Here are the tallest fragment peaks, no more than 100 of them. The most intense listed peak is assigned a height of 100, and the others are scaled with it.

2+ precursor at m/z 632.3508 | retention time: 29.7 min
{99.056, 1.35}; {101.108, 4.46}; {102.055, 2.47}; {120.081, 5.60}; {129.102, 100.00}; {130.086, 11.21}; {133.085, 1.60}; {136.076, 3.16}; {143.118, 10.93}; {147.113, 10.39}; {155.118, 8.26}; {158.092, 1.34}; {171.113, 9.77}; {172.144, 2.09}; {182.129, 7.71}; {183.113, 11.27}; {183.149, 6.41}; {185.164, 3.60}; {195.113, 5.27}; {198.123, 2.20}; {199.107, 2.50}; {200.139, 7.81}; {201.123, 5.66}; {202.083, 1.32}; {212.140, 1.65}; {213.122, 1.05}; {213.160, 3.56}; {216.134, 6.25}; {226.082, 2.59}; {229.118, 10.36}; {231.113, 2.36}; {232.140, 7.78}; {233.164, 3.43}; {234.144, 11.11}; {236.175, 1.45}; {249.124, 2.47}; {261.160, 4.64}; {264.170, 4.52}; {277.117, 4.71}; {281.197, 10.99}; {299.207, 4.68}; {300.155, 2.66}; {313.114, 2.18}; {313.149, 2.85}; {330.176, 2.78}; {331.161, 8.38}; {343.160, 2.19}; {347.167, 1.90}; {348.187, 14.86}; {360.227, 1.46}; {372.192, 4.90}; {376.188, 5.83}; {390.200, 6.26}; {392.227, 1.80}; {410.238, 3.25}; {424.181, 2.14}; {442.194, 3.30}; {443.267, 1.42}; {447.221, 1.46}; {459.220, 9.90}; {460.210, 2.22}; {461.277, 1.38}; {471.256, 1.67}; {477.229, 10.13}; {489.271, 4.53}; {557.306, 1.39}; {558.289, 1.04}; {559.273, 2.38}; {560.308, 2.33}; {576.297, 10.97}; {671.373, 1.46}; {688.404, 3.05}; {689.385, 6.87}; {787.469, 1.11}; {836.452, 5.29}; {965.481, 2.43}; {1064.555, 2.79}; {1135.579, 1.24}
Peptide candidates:
* KAVEFLVENSK: very high, 99%
Molecular formula: C57H94N14O18; Cleavages seen: 9 of 10; Organism: Priestia megaterium; Neutral mass: 1262.687 Da; Stretches of unproven order: K1-A2
Identified fragments: a1 at 101.108, Imm-E at 102.055, Imm-F at 120.081, y1-18 at 129.102, y1-17 at 130.086, AV-28 internal at 143.118, y1 at 147.113, AV internal at 171.113, a2 at 172.144, b2-18 at 182.129, b2-17 at 183.113, LV-28 internal at 185.164, b2 at 200.139, VE-28 internal at 201.123, NS internal at 202.083, LV internal at 213.160, y2-18 at 216.134, VE internal at 229.118, FL-28 internal at 233.164, y2 at 234.144, EF-28 internal at 249.124, FL internal at 261.160, EF internal at 277.117, b3-18 at 281.197, b3 at 299.207, AVE internal at 300.155, y3-18 at 330.176, y3-17 at 331.161, VEN internal at 343.160, y3 at 348.187, FLV internal at 360.227, EFL-18 internal at 372.192, VEF internal at 376.188, EFL internal at 390.200, b4-18 at 410.238, AVEF internal at 447.221, y4-18 at 459.220, y4 at 477.229, VEFL internal at 489.271, b5-18 at 557.306, b5-17 at 558.289, y5-17 at 559.273, y5 at 576.297, b6-17 at 671.373, b6 at 688.404, y6 at 689.385, b7 at 787.469, y7 at 836.452, y9 at 1064.555

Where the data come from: The sample is from Priestia megaterium NBRC 15308 = ATCC 14581. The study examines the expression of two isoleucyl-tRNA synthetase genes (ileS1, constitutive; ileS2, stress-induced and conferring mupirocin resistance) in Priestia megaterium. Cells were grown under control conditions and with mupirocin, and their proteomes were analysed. Recorded for this sample: strain: NBRC 15308 (ATCC 14581). The peptides result from digestion with trypsin. Instrument of acquisition: Q Exactive.